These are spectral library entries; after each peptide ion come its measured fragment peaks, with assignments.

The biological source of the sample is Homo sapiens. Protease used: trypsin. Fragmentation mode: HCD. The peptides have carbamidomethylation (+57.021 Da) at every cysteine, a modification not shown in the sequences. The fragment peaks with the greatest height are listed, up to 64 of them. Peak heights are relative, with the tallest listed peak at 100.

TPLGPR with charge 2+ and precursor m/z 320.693
303.143 [100]
442.279 [92] (y(4))
329.194 [73] (y(3))
171.113 [32] (a(2))
270.169 [31] (y(5)++)
539.332 [26] (y(5))
183.150 [17] (int PL-CO)
199.108 [17] (b(2))
247.999 [11]
159.066 [11]
188.985 [11]
260.968 [10]
175.120 [10] (y(1))
204.008 [9]
117.055 [9]
211.145 [8] (int PL)
272.172 [8] (y(2))
149.024 [7]
303.017 [7]
312.196 [6] (b(3))
129.102 [6]
215.023 [6]
249.005 [6]
205.016 [6]
175.977 [5]
153.103 [4]
234.952 [4]
155.082 [4] (int GP)
278.979 [4]
457.216 [4]
191.972 [4]
127.087 [4] (int GP-CO)
294.183 [3] (b(3)-H2O)
230.997 [3]
445.280 [2]
451.270 [2]
425.252 [2] (y(4)-NH3)
217.987 [2]
120.081 [2]
181.098 [2] (b(2)-H2O)
147.113 [2]
187.976 [2]
130.087 [2]
338.183 [2]
261.028 [2]
268.177 [2]
217.135 [2]
259.911 [2]
132.959 [2]
351.205 [2] (b(4)-H2O)
205.988 [1]
146.975 [1]
254.151 [1]
230.013 [1]
452.266 [1]
255.145 [1] (y(2)-NH3)
204.135 [1]
279.053 [1]
514.263 [1]
233.033 [1]
134.993 [1]
206.997 [1]
431.204 [1]
388.255 [1]
Match probability: 98%

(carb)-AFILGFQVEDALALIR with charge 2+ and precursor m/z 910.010
262.119 [100] (b(2))
120.081 [82] (immonium F)
375.204 [75] (b(3))
1331.737 [51] (y(12))
175.119 [48] (y(1))
1266.708 [42]
999.584 [33] (y(9))
589.368 [32]
759.472 [30]
288.204 [27] (y(2))
900.515 [26] (y(8))
313.151 [25]
545.310 [25] (b(5))
906.546 [24]
1007.587 [24]
295.141 [22]
1108.641 [22]
656.448 [19] (y(6))
347.208 [18] (a(3))
136.076 [18]
1127.642 [18] (y(10))
688.436 [17]
1274.709 [17] (y(11))
1445.818 [16] (y(13) M+1)
129.103 [16]
157.098 [16]
401.289 [16] (y(3))
1444.820 [15] (y(13))
101.072 [15] (immonium Q)
488.288 [15] (b(4))
147.113 [14]
435.235 [14]
417.145 [14]
771.477 [13] (y(7))
1303.726 [12]
472.326 [12] (y(4))
185.093 [12]
488.321 [12]
202.119 [12]
1209.682 [12]
301.908 [11]
781.423 [8]
159.092 [8]
110.072 [7]
242.151 [6]
201.123 [6]
610.249 [6]
199.181 [6]
789.931 [6]
360.123 [6]
207.114 [6]
986.598 [6]
1144.606 [5]
706.447 [5]
183.150 [5]
215.139 [5]
219.113 [5]
862.512 [5]
286.140 [5]
1078.111 [5]
169.098 [5]
244.093 [4]
1031.507 [4]
446.241 [4] (int LGFQ)
Match probability: 99%

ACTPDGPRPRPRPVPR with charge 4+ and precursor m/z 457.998
428.929 [100] (y(11)+++)
533.305 [52] (y(14)+++)
499.623 [45] (y(13)+++)
423.253 [38]
175.119 [24] (y(1))
586.649 [24] (y(15)+++)
494.282 [22]
519.299 [21]
493.948 [21]
414.922 [20]
527.631 [20]
518.964 [19]
129.101 [18]
232.075 [16] (b(2))
485.615 [16]
580.976 [16]
215.048 [15]
518.629 [14]
512.955 [14]
204.080 [13] (a(2))
441.282 [11]
215.114 [11]
115.085 [9]
242.114 [9]
147.111 [9]
634.380 [9] (y(11)-NH3++)
468.294 [8] (y(4))
361.227 [8] (y(6)++)
412.984 [7]
467.272 [7] (y(12)+++)
504.622 [7]
255.144 [7] (y(2)-NH3)
527.300 [7]
234.091 [7] (int CT-CO)
328.198 [7]
322.199 [7]
461.597 [7]
550.311 [7]
572.641 [7]
395.730 [7]
670.884 [6]
564.841 [6]
171.075 [6]
227.176 [6]
233.130 [5]
767.372 [5]
625.865 [5]
409.250 [5]
479.942 [5]
544.635 [5]
374.968 [5] (y(13)++++)
262.084 [5] (int CT)
158.091 [5] (y(1)-NH3)
199.179 [5]
173.127 [5]
317.180 [5]
417.913 [5]
130.085 [4]
272.170 [4] (y(2))
157.107 [4] (y(1)-H2O)
133.042 [4] (immonium C(cam))
683.380 [4]
213.086 [4] (int PD)
408.919 [4]
Match probability: 99%

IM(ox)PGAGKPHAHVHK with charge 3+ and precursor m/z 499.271
180.102 [100]
618.341 [33] (y(12)++)
825.448 [28] (y(7))
129.102 [19] (y(1)-H2O)
411.235 [18] (int PGAGK)
196.743 [16]
110.072 [15] (immonium H)
952.510 [13]
284.172 [13] (y(2))
226.119 [13] (int PGA)
261.126 [12] (b(2))
244.100 [10]
196.735 [10]
197.872 [10]
609.337 [9]
484.267 [9]
186.124 [9]
169.134 [8]
155.082 [8]
266.161 [8] (y(2)-H2O)
542.283 [8] (int PHAHV)
197.877 [8]
476.760 [7]
147.113 [7] (y(1))
545.289 [7]
197.867 [7]
554.294 [6]
531.291 [6]
283.140 [6] (int PGAG)
807.438 [6]
591.336 [6] (y(5))
156.077 [6]
569.815 [5] (y(11)++)
413.227 [5] (y(7)++)
853.443 [5]
197.884 [3]
197.862 [3]
175.119 [3]
296.172 [2] (y(5)++)
520.298 [2] (y(4))
477.933 [2]
130.086 [2] (y(1)-NH3)
197.888 [2]
443.216 [2] (int PHAH)
383.240 [2] (y(3))
196.750 [2]
728.394 [2] (y(6))
679.341 [2] (int PHAHVH)
924.515 [2]
197.129 [2] (b(2)-CH4SO)
237.134 [2]
716.383 [2]
235.119 [2]
196.729 [2]
484.595 [2]
1279.123 [2]
257.161 [2] (int AGK)
473.243 [2]
1107.584 [2]
493.610 [2]
477.595 [2]
1139.623 [2]
493.290 [2]
289.162 [2]
Match probability: 99%